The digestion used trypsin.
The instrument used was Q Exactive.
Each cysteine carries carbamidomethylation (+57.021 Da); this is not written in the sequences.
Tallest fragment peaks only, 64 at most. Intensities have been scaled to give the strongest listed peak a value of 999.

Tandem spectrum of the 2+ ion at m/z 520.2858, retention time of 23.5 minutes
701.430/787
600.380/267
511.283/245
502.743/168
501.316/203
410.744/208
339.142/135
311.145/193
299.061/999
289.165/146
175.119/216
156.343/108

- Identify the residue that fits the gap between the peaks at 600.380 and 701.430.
  The separation is 101.050, consistent with threonine (T) at residue mass 101.048.

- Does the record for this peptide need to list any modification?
  None.

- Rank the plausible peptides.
    SGGHTVIVGGR | 99%

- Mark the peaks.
  175.119 (y1+); 289.165 (y3+); 311.145 (a4+); 339.142 (b4+); 410.744 (y8-H2O++); 501.316 (y5+); 511.283 (precursor-H2O++); 600.380 (y6+); 701.430 (y7+)

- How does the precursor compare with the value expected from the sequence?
  m/z (calc) = 520.2858; error = 0.0 ppm.

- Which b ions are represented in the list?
  b4.

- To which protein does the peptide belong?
  Glutamate 5-kinase (proB, Q9HVL9), residues 231 to 241.

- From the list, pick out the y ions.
  y1, y3, y5, y6 and y7.